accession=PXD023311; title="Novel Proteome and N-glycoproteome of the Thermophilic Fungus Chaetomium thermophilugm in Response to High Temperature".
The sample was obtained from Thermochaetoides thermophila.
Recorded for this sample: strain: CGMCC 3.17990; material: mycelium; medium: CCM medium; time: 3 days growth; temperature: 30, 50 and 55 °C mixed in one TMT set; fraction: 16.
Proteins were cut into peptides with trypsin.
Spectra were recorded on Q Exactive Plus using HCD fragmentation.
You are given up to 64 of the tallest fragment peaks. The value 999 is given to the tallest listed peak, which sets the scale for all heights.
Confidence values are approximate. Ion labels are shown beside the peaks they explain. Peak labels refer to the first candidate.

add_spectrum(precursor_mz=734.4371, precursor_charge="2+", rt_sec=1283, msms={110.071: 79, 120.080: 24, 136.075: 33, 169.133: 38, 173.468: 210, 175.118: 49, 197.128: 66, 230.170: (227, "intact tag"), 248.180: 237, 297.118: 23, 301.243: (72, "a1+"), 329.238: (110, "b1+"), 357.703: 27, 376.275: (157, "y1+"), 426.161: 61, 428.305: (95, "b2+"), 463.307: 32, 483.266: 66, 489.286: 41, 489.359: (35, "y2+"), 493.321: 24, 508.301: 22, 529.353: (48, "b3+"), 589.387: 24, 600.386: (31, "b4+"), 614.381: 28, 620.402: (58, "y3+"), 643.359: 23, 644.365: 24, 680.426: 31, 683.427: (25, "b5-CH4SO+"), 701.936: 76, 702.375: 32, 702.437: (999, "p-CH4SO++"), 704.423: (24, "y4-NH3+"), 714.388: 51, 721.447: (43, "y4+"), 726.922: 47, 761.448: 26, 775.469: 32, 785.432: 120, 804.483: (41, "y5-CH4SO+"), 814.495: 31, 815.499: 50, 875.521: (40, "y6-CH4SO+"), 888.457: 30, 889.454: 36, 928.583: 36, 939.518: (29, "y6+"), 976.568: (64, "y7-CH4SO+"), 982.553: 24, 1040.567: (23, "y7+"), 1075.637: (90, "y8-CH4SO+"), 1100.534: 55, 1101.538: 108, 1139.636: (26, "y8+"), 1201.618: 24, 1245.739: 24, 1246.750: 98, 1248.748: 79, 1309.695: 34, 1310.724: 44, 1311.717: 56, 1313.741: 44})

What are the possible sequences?
[TMT6plex]-VVTAM[Oxidation]TMLK[TMT6plex]
Probability: 99%
Other contenders: -